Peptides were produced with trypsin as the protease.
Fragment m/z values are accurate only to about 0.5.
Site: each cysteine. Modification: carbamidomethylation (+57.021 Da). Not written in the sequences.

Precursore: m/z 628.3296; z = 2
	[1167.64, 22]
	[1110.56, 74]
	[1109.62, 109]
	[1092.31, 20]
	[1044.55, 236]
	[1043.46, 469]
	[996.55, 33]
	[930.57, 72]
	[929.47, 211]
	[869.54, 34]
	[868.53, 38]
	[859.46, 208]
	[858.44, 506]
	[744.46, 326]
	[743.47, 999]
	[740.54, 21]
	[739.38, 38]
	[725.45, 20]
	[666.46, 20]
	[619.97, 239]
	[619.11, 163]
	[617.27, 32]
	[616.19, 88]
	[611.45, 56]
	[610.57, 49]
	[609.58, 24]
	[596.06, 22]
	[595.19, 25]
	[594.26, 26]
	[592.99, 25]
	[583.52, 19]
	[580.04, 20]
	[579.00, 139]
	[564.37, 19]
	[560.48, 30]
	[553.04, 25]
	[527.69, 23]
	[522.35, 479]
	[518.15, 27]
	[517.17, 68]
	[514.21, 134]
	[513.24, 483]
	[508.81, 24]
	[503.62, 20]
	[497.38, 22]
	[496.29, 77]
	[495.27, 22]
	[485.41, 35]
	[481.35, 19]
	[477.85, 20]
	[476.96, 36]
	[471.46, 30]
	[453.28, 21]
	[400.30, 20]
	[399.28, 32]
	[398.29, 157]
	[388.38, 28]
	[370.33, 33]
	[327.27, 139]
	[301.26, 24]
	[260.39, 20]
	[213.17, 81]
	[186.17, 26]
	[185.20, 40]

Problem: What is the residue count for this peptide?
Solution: Its length is 11 residues.

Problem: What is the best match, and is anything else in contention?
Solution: VLNADPEEQIK
Est. probability: 0.99
Competing matches: nothing close

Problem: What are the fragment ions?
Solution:
743.47: y6
858.44: y7
513.24: b5
522.35: y9^2
1043.46: y9
744.46: y6 M+1
1044.55: y9 M+1
929.47: y8
859.46: y7 M+1
619.11: prec-18^2
398.29: b4
579.00: y10^2
327.27: b3
514.21: b5 M+1
1109.62: b10
213.17: b2
496.29: b5-17
1110.56: b10 M+1
930.57: y8 M+1
517.17: y4
185.20: a2
739.38: b7
868.53: b8
996.55: b9
399.28: b4 M+1
388.38: y3
518.15: y4 M+1
495.27: b5-18
497.38: b5-17 M+1
740.54: b7 M+1
725.45: y6-18

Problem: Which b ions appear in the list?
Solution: b2, b3, b4, b5, b7, b8, b9 and b10.